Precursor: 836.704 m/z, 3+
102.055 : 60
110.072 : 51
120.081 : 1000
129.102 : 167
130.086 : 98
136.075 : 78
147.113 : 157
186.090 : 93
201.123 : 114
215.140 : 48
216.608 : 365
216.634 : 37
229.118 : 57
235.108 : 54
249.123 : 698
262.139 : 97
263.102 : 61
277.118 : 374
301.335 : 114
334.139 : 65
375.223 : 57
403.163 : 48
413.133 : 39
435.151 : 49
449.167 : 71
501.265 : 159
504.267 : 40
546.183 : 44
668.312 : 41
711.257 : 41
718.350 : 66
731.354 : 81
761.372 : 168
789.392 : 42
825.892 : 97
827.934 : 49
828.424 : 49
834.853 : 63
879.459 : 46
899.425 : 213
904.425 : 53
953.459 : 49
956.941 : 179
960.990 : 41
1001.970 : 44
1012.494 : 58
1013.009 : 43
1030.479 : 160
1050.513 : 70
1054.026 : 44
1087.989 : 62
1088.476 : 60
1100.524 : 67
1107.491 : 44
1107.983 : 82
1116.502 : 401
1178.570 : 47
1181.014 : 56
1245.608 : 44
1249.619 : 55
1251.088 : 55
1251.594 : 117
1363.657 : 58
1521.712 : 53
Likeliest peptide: FEGDFDFESANAQFNREELDK [near certain]
Modified residues: none | Chemical formula: C110H154N28O40 | Calculated mass: 2507.0877 Da | Share of listed intensity explained: 70% | Measured neutral mass: 2507.090 Da | Residues the ladder does not order: S9-A10, F14-E17
Interpreted peaks: 120.081 is imm. F; 249.123 is a2; 1116.502 is y19²⁺; 277.118 is b2; 899.425 is y15²⁺; 956.941 is y16²⁺; 761.372 is y13²⁺; 129.102 is y1-H2O; 1030.479 is y17²⁺; 147.113 is y1; 201.123 is LD-CO internal; 130.086 is y1-NH3; 825.892 is y14²⁺; 262.139 is y2; 1107.983 is y19-NH3²⁺; 449.167 is b4; 1050.513 is y8; 334.139 is b3; 1087.989 is y18²⁺; 263.102 is DF internal; 102.055 is imm. E; 1363.657 is y11; 375.223 is y3; 229.118 is LD internal; 1181.014 is y20²⁺; 1249.619 is y10; 235.108 is DF-CO internal; 1521.712 is y13; 435.151 is GDFD internal; 1178.570 is y9; 1107.491 is y19-H2O²⁺; 711.257 is b6; 504.267 is y4

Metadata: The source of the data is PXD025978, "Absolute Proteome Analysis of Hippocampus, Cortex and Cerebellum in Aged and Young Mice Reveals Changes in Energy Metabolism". Sample origin: Mus musculus. Protease: trypsin. Mass spectrometer Q Exactive HF, fragmentation HCD.